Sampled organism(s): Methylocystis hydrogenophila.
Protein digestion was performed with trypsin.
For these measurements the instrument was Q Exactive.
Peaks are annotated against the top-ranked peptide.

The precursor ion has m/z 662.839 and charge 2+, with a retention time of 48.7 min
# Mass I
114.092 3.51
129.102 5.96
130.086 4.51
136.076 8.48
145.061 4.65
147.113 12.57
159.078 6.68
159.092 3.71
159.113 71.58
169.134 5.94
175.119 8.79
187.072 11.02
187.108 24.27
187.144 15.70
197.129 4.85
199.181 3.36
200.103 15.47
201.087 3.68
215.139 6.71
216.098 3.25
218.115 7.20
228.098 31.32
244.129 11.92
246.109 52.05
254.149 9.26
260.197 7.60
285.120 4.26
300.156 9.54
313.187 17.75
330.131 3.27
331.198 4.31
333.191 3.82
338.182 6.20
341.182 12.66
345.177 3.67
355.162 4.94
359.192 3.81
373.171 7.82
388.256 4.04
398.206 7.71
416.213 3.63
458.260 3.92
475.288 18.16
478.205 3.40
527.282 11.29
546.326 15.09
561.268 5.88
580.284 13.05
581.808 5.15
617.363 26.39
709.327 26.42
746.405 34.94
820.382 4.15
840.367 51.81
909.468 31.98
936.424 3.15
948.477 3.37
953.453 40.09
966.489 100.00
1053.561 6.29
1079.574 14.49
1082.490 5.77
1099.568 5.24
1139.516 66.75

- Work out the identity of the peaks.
  147.113 y1, 260.197 y2, 388.256 y3, 475.288 y4, 546.326 y5, 617.363 y6, 746.405 y7, 909.468 y8, 966.489 y9, 1079.574 y10, 145.061 b2, 246.109 b3, 359.192 b4, 416.213 b5, 129.102 y1-H2O, 130.086 y1-NH3, 458.260 y4-NH3, 948.477 y9-H2O, 581.808 y11-H2O²⁺, 228.098 b3-H2O, 341.182 b4-H2O, 398.206 b5-H2O, 561.268 b6-H2O, 218.115 a3, 331.198 a4, 159.078 GT internal, 187.144 TL-CO internal, 197.129 TL-H2O internal, 201.087 EA internal, 215.139 TL internal, 216.098 SQ internal, 136.076 Imm-Y

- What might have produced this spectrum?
  SGTLGYEAASQLK - 99%
Looks chimeric with: SVGELMENQYR (2+), giving 175.119 y1, 187.108 b2, 244.129 b3, 338.182 y2, 373.171 b4, 580.284 y4, 709.327 y5, 840.367 y6, 953.453 y7, 1082.490 y8, 1139.516 y9